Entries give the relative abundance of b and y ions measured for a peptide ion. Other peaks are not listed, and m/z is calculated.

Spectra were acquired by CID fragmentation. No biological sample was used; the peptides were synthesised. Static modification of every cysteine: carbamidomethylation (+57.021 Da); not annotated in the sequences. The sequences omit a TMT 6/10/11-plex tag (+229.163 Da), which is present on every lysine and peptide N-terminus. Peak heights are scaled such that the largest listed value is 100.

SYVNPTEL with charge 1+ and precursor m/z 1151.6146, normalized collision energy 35
459.2449	3	y4
480.2656	21	b2
573.2878	2	y5
579.3340	37	b3
693.3769	100	b4
790.4297	7	b5
835.4196	1	y7
891.4774	16	b6
1020.5200	86	b7

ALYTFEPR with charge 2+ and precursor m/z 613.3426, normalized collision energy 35
175.1190	2	y1
272.1717	57	y2
301.2073	6	b1
414.2914	6	b2
548.2827	1	y4
577.3547	5	b3
649.3304	3	y5
678.4024	5	b4
812.3937	7	y6
825.4708	8	b5
925.4778	7	y7
954.5134	100	b6
1051.5662	2	b7

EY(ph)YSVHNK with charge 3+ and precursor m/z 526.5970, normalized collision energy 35
314.1924	59	y3^2+
359.2128	14	b1
363.7266	9	y4^2+
376.2757	30	y1
407.2426	3	y5^2+
488.7743	13	y6^2+
490.3187	100	y2
544.7362	27	b6^2+
601.7577	13	b7^2+
602.2424	24	b2
610.2891	13	y7^2+
627.3776	22	y3
726.4460	2	y4
765.3058	8	b3
852.3378	10	b4
951.4062	22	b5

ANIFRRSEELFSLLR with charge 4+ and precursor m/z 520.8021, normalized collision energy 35
175.1190	14	y1
288.2030	6	y2
301.2073	1	b1
318.1974	4	y5^2+
329.8732	8	b6^3+
358.8839	6	b7^3+
401.2871	31	y3
401.8980	20	b8^3+
415.2502	13	b2
416.2556	6	b5^2+
439.2607	4	y7^2+
444.9122	75	b9^3+
469.2685	2	y11^3+
482.6069	19	b10^3+
488.3191	100	y4
494.3061	5	b6^2+
503.7820	1	y8^2+
528.3343	6	b3
531.6298	11	b11^3+
537.8221	2	b7^2+
555.9860	4	y13^3+
560.6404	46	b12^3+
594.0003	31	y14^3+
598.3351	67	b13^3+
602.3434	4	b8^2+
625.3486	2	y10^2+
635.3875	63	y5
636.0298	61	b14^3+
666.8647	4	b9^2+
675.4027	2	b4
703.3992	4	y11^2+
723.4067	5	b10^2+
748.4716	21	y6
796.9410	2	b11^2+
831.5038	14	b5
833.4754	1	y13^2+
840.4570	14	b12^2+
877.5142	10	y7
896.9990	17	b13^2+
1006.5568	1	y8

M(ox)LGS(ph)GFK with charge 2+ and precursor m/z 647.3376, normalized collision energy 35
374.1856	3	y4^2+
376.2757	100	y1
377.2056	26	b1
402.6964	5	y5^2+
490.2897	44	b2
523.3442	5	y2
547.3112	11	b3
580.3656	15	y3
714.3095	5	b4
747.3640	4	y4
771.3309	11	b5
804.3854	29	y5
917.4695	20	y6
918.3994	25	b6

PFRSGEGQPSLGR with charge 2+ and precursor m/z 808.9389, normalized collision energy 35
345.2245	4	y3
432.2565	3	y4
450.7303	3	y9^2+
452.2479	4	b6^2+
474.2914	15	b2
480.7587	3	b7^2+
494.2463	4	y10^2+
529.3093	30	y5
544.7880	14	b8^2+
572.2969	6	y11^2+
593.3143	28	b9^2+
630.3925	20	b3
636.8303	48	b10^2+
645.8311	9	y12^2+
657.3679	8	y6
693.3724	28	b11^2+
714.3893	100	y7
717.4245	9	b4
721.8831	49	b12^2+
774.4460	23	b5
843.4319	8	y8
900.4534	18	y9
903.4886	77	b6
960.5101	11	b7
987.4854	34	y10
1088.5686	54	b8
1143.5865	6	y11
1185.6213	8	b9
1272.6534	19	b10
1290.6549	4	y12
1385.7374	4	b11
1442.7589	24	b12

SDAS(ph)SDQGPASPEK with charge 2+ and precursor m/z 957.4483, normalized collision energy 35
317.2022	4	b1
376.2757	43	y1
432.2292	42	b2
503.2663	14	b3
505.3183	8	y2
521.7902	3	y8^2+
579.3036	1	y9^2+
602.3711	100	y3
622.8196	2	y10^2+
670.2646	3	b4
689.4031	50	y4
706.3188	3	y11^2+
741.8374	4	y12^2+
757.2967	14	b5
760.4402	4	y5
799.3508	9	y13^2+
857.4930	47	y6
872.3236	83	b6
914.5145	62	y7
1000.3822	20	b7
1042.5730	78	y8
1057.4037	14	b8
1154.4564	5	b9
1157.6000	11	y9
1225.4935	17	b10
1244.6320	32	y10
1312.5255	7	b11
1409.5784	2	b12
1411.6304	6	y11
1482.6675	10	y12
1538.6210	10	b13
1597.6945	2	y13

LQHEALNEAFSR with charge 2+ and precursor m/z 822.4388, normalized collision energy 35
262.1510	3	y2
343.2543	48	b1
409.2194	5	y3
461.2714	5	b6^2+
471.3128	66	b2
480.2565	71	y4
518.2928	21	b7^2+
582.8141	50	b8^2+
587.2860	3	y10^2+
608.3718	42	b3
609.2991	34	y5
618.3327	58	b9^2+
691.8669	10	b10^2+
723.3420	29	y6
735.3829	8	b11^2+
737.4144	79	b4
836.4261	26	y7
907.4632	98	y8
921.5355	37	b6
1035.5785	21	b7
1036.5059	73	y9
1164.6211	60	b8
1173.5647	100	y10
1235.6582	18	b9
1301.6233	65	y11
1382.7266	10	b10
1469.7587	15	b11

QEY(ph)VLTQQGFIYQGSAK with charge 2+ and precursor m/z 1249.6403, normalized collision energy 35
358.2288	4	b1
376.2757	24	y1
447.3128	11	y2
487.2714	18	b2
534.3448	8	y3
571.8240	1	y8^2+
591.3663	38	y4
664.3640	2	y10^2+
719.4249	28	y5
730.3010	25	b3
778.9172	1	y12^2+
829.3694	45	b4
835.4592	1	y13^2+
882.4882	100	y6
884.9934	8	y14^2+
942.4535	60	b5
995.5723	39	y7
1006.5082	6	y15^2+
1043.5012	14	b6
1071.0295	3	y16^2+
1142.6407	64	y8
1171.5598	41	b7
1199.6622	86	y9
1299.6184	38	b8
1327.7208	37	y10
1356.6398	9	b9
1455.7793	34	y11
1503.7083	26	b10
1556.8270	41	y12
1616.7922	45	b11
1669.9111	27	y13
1768.9795	9	y14
1779.8556	19	b12
1907.9142	16	b13
1964.9357	3	b14

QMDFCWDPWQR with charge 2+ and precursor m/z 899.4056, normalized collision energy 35
358.2288	3	b1
489.2568	3	y3
586.3096	100	y4
604.2962	24	b3
701.3365	1	y5
751.3646	4	b4
911.3953	4	b5
1047.4465	2	y7
1097.4746	3	b6
1194.5149	19	y8
1212.5016	91	b7
1309.5543	2	b8
1440.5824	3	y10
1623.6921	1	b10

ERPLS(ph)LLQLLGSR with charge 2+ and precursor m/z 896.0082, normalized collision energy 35
262.1510	2	y2
319.1725	10	y3
359.2128	17	b1
393.7452	3	y7^2+
432.2565	6	y4
503.2702	2	b6^2+
515.3139	56	b2
545.3406	34	y5
590.3285	2	y10^2+
623.8416	11	b8^2+
638.8549	8	y11^2+
673.3992	49	y6
680.3835	10	b9^2+
716.9055	26	y12^2+
725.4507	49	b4
765.4363	100	b11^2+
786.4832	26	y7
808.9523	29	b12^2+
899.5673	5	y8
1005.5331	2	b6
1066.5657	23	y9
1118.6172	19	b7
1179.6497	24	y10
1246.6758	23	b8
1276.7025	55	y11
1359.7599	12	b9
1432.8036	11	y12
1472.8440	17	b10
1529.8654	4	b11